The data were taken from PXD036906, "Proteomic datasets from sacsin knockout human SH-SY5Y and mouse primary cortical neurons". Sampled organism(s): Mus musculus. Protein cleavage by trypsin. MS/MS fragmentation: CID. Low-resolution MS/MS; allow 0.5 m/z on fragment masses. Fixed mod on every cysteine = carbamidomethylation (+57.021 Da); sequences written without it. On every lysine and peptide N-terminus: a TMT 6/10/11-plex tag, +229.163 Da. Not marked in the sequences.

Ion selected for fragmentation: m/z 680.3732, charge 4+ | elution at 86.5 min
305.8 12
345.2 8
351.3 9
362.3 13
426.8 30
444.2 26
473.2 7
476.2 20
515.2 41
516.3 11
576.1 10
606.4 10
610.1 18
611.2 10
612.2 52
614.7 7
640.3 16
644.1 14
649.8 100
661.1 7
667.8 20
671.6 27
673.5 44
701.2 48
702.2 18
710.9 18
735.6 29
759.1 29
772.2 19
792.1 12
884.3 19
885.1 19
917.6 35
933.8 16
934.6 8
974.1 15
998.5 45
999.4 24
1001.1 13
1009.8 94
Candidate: ENHIEVWERPLSNLAWAVAVR - very strong, 99%
Error: +1.2 ppm | Intensity explained: 78% | From protein: Alpha-galactosidase A (Gla, P51569) | Location: 334-354 | Residues the ladder does not order: E1-N2, W7-N13, A19-R21
Fragment assignments:
305.8 12 unknown
345.2 8 y3
351.3 9 y6++
362.3 13 b4++
426.8 30 b5++
444.2 26 y4
473.2 7 b2
476.2 20 b6++
515.2 41 y5
516.3 11 y5 isotope
576.1 10 unknown
606.4 10 unknown
610.1 18 b3
611.2 10 b3 isotope
612.2 52 b13+++
614.7 7 unknown
640.3 16 unknown
644.1 14 unknown
649.8 100 b14+++
661.1 7 unknown
667.8 20 unknown
671.6 27 unknown
673.5 44 b15+++
701.2 48 y6
702.2 18 y6 isotope
710.9 18 unknown
735.6 29 unknown
759.1 29 b17+++
772.2 19 y7
792.1 12 b18+++
884.3 19 y15++
885.1 19 y8
917.6 35 b13++
933.8 16 y16++
934.6 8 unknown
974.1 15 b14++
998.5 45 y17++
999.4 24 unknown
1001.1 13 unknown
1009.8 94 b15++